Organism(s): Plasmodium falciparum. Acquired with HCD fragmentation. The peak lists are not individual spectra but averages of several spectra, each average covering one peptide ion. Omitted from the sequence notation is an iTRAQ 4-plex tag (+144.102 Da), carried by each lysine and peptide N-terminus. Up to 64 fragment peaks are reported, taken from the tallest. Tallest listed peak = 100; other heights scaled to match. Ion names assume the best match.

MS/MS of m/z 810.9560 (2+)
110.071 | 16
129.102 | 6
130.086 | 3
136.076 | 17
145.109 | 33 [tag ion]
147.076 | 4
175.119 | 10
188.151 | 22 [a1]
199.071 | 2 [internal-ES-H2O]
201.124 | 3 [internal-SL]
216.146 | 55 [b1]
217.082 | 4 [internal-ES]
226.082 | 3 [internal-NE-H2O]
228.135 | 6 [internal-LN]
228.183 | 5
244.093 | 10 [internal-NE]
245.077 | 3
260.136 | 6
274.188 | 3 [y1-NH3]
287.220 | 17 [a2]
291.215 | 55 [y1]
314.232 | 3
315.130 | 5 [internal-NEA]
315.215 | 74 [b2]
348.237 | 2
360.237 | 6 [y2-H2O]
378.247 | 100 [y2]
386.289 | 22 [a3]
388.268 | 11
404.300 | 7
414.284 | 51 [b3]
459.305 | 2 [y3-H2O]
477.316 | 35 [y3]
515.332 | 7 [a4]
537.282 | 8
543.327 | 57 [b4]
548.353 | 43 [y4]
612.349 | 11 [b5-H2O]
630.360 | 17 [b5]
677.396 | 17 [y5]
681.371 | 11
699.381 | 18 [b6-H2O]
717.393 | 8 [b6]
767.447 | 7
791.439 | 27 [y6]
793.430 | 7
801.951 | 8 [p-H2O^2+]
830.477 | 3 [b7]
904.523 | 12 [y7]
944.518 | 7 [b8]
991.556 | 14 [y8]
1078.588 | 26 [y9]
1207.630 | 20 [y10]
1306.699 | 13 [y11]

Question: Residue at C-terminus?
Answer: It is lysine (K).

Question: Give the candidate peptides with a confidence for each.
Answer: AVVESSLNEAVSK (confident, 99%)

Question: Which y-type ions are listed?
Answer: y1, y2, y3, y4, y5, y6, y7, y8, y9, y10 and y11.

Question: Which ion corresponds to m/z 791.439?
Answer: m/z 791.439 is assigned as y6, that is, the last 6 residues (NEAVSK), charge 1+.

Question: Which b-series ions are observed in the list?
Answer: b1, b2, b3, b4, b5, b6, b7 and b8.